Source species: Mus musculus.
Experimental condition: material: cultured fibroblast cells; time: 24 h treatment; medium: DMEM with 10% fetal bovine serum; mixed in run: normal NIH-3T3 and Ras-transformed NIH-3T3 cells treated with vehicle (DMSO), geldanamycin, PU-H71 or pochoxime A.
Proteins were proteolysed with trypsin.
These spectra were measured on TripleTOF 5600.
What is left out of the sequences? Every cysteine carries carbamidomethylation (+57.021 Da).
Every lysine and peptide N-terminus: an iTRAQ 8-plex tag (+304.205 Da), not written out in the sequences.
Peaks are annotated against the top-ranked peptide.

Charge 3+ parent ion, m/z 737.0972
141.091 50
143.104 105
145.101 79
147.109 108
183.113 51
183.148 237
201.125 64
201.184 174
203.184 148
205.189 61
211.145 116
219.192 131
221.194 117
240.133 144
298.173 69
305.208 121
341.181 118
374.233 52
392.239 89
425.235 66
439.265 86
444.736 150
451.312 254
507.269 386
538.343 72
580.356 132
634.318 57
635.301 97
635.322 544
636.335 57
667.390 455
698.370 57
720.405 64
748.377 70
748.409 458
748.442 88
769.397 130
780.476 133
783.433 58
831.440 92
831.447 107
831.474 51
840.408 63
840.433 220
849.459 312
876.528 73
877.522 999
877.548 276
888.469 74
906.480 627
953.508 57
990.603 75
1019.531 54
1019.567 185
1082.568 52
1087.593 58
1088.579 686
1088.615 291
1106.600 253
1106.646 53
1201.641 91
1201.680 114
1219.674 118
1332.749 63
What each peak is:
451.312 → y1 +K
580.356 → y2 +E
667.390 → y3 +S
780.476 → y4 +L
877.522 → y5 +P
439.265 → y5++
990.603 → y6 +L
392.239 → b1 +S
507.269 → b2 +D
635.322 → b3 +Q
748.409 → b4 +L
849.459 → b5 +T
906.480 → b6 +G
1019.567 → b7 +L
1106.600 → b8 +S
1219.674 → b9 +L
1332.749 → b10 +L
831.447 → b5-H2O
888.469 → b6-H2O
1088.579 → b8-H2O
1201.680 → b9-H2O
298.173 → internal-PLS
305.208 → cleaved tag
Putative IDs: {"SDQLTGLSLLPLSEK": "99%"}
Mods: only the fixed ones
Calculated monoisotopic mass: 2208.2827 Da
Explained intensity: 60%
Backbone bonds with an ion: 14 of 14
Source protein: Plectin (Plec, Q9QXS1)
Position in protein: 3345-3359
Neutral mass: 2208.270 Da